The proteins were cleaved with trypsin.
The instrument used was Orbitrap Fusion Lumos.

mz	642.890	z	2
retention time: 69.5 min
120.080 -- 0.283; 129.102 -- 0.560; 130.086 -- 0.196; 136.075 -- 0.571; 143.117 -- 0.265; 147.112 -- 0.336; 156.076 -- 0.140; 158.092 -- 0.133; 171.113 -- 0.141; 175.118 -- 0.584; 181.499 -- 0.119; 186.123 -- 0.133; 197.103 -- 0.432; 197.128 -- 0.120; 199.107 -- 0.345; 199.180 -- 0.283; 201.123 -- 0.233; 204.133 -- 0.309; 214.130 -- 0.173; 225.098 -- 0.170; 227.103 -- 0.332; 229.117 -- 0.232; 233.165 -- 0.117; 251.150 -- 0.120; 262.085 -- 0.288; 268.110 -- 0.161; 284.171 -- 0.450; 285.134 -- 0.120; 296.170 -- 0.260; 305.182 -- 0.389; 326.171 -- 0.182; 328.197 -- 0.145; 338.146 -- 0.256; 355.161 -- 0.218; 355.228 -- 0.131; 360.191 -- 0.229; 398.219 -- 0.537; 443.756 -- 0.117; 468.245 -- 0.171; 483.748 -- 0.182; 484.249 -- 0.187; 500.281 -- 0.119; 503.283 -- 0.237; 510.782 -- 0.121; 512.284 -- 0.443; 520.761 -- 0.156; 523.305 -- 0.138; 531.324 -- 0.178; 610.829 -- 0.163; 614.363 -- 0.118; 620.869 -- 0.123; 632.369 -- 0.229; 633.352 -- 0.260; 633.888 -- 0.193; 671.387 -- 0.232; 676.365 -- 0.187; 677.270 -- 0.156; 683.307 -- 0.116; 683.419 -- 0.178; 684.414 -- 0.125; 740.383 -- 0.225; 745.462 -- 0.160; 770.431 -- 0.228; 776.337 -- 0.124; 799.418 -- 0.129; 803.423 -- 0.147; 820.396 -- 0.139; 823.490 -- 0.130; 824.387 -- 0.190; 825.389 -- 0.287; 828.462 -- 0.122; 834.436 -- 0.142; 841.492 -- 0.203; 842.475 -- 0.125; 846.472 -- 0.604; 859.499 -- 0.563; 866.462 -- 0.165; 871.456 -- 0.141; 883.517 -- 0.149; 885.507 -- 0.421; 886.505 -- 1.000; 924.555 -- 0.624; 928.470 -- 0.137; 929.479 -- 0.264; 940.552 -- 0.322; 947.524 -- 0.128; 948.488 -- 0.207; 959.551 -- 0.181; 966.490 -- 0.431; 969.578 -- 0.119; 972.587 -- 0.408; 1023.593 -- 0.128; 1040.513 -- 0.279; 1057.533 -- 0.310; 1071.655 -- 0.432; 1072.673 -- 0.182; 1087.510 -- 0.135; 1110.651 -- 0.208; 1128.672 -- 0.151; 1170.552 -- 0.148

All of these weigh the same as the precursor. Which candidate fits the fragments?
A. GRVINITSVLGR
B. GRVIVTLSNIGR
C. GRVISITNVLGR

Option A.

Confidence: 99%
Annotated peaks:
175.118 y1
859.499 y8
1071.655 y10
197.103 b2-NH3
972.587 y9
940.552 b9
296.170 b3-NH3
632.369 y6
1110.651 b11
841.492 b8
633.888 precursor-H2O++
531.324 y5
214.130 b2
745.462 y7
328.197 y3-NH3
523.305 b5-NH3
158.092 y1-NH3
823.490 b8-H2O
842.475 y8-NH3
614.363 y6-H2O